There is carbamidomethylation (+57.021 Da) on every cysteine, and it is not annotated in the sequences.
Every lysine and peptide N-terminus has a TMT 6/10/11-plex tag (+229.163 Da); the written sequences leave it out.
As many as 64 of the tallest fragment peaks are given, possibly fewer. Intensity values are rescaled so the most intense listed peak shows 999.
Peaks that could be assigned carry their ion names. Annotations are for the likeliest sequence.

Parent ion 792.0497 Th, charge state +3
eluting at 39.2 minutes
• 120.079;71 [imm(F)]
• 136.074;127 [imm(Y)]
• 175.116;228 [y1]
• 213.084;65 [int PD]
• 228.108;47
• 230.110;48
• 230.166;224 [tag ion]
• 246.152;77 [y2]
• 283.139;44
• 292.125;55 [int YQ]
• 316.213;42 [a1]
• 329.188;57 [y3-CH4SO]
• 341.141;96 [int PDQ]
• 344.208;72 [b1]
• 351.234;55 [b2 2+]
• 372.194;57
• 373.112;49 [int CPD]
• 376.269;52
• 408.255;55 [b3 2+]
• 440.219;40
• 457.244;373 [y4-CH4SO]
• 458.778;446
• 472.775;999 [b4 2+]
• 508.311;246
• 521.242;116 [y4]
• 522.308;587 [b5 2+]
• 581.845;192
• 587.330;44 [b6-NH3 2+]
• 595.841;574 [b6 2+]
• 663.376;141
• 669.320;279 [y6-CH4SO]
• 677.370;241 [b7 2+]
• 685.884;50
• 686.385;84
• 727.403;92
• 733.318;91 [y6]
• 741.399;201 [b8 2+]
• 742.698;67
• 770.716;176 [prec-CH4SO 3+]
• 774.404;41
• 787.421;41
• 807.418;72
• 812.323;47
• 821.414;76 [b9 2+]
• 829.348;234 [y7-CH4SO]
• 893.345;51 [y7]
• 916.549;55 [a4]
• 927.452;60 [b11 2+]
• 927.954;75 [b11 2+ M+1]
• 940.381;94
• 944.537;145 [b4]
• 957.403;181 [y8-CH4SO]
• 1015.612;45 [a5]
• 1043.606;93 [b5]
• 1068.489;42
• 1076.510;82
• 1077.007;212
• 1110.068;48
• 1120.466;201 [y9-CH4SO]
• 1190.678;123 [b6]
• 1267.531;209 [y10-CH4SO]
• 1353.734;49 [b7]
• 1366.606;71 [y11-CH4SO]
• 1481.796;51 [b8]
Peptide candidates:
1) NKNEVFYQCPDQM[Oxidation]AR: 99%
Calculated mass: 2373.1611 Da | Intensity explained: 74% | Backbone bonds with an ion: 12 of 14 | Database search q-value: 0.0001 | Protein: F-box only protein 3 (Fbxo3, Q9DC63) | Residues: 217-231 | Taxon: Mus musculus | Precursor neutral mass: 2373.127 Da | Order not shown by the fragments: P10-D11, Q12-M13

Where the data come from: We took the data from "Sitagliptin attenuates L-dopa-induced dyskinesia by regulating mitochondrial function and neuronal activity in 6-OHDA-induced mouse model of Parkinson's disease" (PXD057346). Organism(s): Mus musculus. The sample: run type: fraction series; material: striatum; mixed conditions: vehicle + L-dopa and sitagliptin + L-dopa; fraction: fraction 01. The sample was digested using trypsin. Fragmentation: HCD; instrument: Orbitrap Exploris 240.